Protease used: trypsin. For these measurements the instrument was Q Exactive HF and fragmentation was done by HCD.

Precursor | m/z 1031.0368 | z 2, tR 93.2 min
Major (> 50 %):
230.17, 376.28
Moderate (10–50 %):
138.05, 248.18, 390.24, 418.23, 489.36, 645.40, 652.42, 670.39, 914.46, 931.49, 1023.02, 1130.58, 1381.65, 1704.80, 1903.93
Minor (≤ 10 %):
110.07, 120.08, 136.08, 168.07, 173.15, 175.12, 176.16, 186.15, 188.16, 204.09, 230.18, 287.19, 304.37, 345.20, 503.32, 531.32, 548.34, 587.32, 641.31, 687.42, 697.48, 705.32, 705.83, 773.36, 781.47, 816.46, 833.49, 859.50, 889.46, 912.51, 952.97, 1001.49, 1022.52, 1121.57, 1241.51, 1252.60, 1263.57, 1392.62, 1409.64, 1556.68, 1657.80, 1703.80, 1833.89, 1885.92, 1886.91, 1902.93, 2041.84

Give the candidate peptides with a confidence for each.
(+229.16)-GMLREDSMMEYLK(+229.16)
Reliability: 0.99

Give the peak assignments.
{"Y immonium": 136.08, "cleaved tag": 230.17, "b1+": 287.19, "y1+": 376.28, "a2+": 390.24, "b2+": 418.23, "y2+": 489.36, "a3+": 503.32, "b3+": 531.32, "y3+": 652.42, "b4-NH3+": 670.39, "b4+": 687.42, "b10++": 705.32, "b10++ 13C": 705.83, "y4+": 781.47, "b5+": 816.46, "y5+": 912.51, "b6-NH3+": 914.46, "b6+": 931.49, "b7-NH3+": 1001.49, "prec-NH3++": 1022.52, "y7+": 1130.58, "b9-NH3+": 1263.57, "a10+": 1381.65, "b10-NH3+": 1392.62, "b10+": 1409.64}

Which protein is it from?
Radixin (RDX, P35241), residues 181 to 193.

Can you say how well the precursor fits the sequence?
Using the theoretical m/z of 1031.0328, one obtains an error of +3.9 ppm.

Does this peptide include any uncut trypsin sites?
Uncut after R4; total 1.

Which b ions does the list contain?
b1, b2, b3, b4, b5, b6 and b10.